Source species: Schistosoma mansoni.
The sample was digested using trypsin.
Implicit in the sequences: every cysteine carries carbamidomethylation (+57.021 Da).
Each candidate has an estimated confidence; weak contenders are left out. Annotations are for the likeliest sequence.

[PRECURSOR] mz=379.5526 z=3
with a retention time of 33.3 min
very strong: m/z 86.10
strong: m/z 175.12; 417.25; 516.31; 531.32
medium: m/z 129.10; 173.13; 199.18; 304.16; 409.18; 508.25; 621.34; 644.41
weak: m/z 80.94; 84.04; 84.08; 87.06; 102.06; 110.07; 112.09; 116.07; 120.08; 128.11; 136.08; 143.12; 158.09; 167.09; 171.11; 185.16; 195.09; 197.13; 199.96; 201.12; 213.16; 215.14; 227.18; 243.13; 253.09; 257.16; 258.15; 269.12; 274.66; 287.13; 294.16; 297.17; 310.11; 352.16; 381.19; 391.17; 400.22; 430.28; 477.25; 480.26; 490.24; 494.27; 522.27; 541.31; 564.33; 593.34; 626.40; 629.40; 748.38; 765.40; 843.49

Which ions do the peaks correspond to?
175.12 is y1 +R | 304.16 is y2 +E | 417.25 is y3 +I | 516.31 is y4 +V | 629.40 is y5 +I | 843.49 is y7 +DV | 294.16 is b3 +VGH | 409.18 is b4 +D | 508.25 is b5 +V | 621.34 is b6 +I | 158.09 is y1-NH3 | 287.13 is y2-NH3 | 400.22 is y3-NH3 | 391.17 is b4-H2O | 490.24 is b5-H2O | 129.10 is a2 | 381.19 is a4 | 480.26 is a5 | 593.34 is a6 | 167.09 is GH-CO internal | 185.16 is VI-CO internal | 195.09 is GH internal | 213.16 is VI internal | 215.14 is IE-CO internal | 243.13 is IE internal | 253.09 is HD internal | 310.11 is GHD internal | 352.16 is HDV internal | 84.04 is immonium E-H2O | 86.10 is immonium L/I | 102.06 is immonium E | 110.07 is immonium H | 112.09 is immonium R-NH3

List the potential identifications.
1. VGHDVIVIER: confident, 99%

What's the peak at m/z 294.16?
m/z 294.16 is b3: the first 3 residues (VGH), charge 1+.

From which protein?
glutamate synthase (NADH) (A0A3Q0KL96), residues 1789 to 1798 (other genes whose proteins hold it: 1).

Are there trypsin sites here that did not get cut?
Missed cleavages: none.

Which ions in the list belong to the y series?
y1, y2, y3, y4, y5 and y7.